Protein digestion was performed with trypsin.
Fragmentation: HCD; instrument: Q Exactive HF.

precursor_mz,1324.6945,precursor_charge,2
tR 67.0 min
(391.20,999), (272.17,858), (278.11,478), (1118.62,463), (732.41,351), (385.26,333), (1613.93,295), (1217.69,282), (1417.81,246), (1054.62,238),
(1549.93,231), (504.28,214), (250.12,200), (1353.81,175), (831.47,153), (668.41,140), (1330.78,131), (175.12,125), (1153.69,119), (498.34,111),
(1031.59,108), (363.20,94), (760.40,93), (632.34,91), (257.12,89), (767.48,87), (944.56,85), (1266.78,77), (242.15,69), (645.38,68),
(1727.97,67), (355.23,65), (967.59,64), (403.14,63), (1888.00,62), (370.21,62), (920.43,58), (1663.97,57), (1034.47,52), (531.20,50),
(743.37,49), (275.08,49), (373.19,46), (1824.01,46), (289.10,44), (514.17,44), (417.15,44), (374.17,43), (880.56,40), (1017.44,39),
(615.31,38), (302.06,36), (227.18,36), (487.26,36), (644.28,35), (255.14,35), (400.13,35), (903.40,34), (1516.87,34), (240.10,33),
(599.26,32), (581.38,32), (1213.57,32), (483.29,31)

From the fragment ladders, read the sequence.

The precursor ion (m/z 1324.6945, charge 2+) has a neutral mass of 2647.374 Da.

The y series goes from the C-terminus, and its starting value is water plus a proton (19.018):
y1 175.12: +156.10 = R
y2 272.17: +97.05 = P
y3 385.26: +113.09 = L/I
y4 498.34: +113.08 = L/I
y5 645.38: +147.04 = M(+15.99)
y6 732.41: +87.03 = S
y7 831.47: +99.06 = V
y8 944.56: +113.09 = L/I
y9 1031.59: +87.03 = S
y10 1118.62: +87.03 = S
y11 1217.69: +99.07 = V
y12 1330.78: +113.09 = L/I
y13 1417.81: +87.03 = S
y14 1516.87: +99.06 = V
y15 1613.93: +97.06 = P
Taking the last y ion from MH+ leaves 1034.45 = a gap (residues unknown)

b series (read from the N-terminus; start 1.007, a proton):
b2 278.11: +277.10 = tentatively N + Y, order unknown
b3 391.20: +113.09 = L/I
b4 504.28: +113.08 = L/I
b5 632.34: +128.06 = Q
b6 760.40: +128.06 = Q
b7 920.43: +160.03 = C(+57.02)

Across the two ladders, b 920.43 to the complement of y 1613.93: 115.03 = D

That gives [gap 277.10]LLQQC[Carbamidomethyl]DPVSLVSSLVSM[Oxidation]LLPR; these steps do not settle the rest. Read L as L or I.

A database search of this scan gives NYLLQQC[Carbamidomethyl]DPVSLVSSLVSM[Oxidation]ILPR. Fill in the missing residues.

The gap of 277.10 is NY, calculated 277.106.
Its calculated mass is 2647.371 Da, and the precursor gives 2647.374.

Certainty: fairly confident
What each peak is: y1+ = 175.12, y2+ = 272.17, y3+ = 385.26, y4+ = 498.34, y5+ = 645.38, y6+ = 732.41, y7+ = 831.47, y8+ = 944.56, y9+ = 1031.59, y10+ = 1118.62, y11+ = 1217.69, y12+ = 1330.78, y13+ = 1417.81, y14+ = 1516.87, y15+ = 1613.93, b2+ = 278.11, b3+ = 391.20, b4+ = 504.28, b5+ = 632.34, b6+ = 760.40, b7+ = 920.43, y2-NH3+ = 255.14, y5-CH4SO+ = 581.38, y6-CH4SO+ = 668.41, y7-CH4SO+ = 767.48, y8-CH4SO+ = 880.56, y9-CH4SO+ = 967.59, y10-CH4SO+ = 1054.62, y11-CH4SO+ = 1153.69, y12-CH4SO+ = 1266.78, y13-CH4SO+ = 1353.81, y15-CH4SO+ = 1549.93, b3-H2O+ = 373.19, b3-NH3+ = 374.17, b4-NH3+ = 487.26, b5-NH3+ = 615.31, b6-NH3+ = 743.37, b7-NH3+ = 903.40, b8-H2O+ = 1017.44, b10-H2O+ = 1213.57, a2+ = 250.12, a3+ = 363.20, internal-LL = 227.18, internal-LQ = 242.15, internal-QQ = 257.12, internal-QC[Carbamidomethyl] = 289.10, internal-LLQ = 355.23, internal-LQQ = 370.21, internal-QQC[Carbamidomethyl] = 417.15, internal-LLQQ = 483.29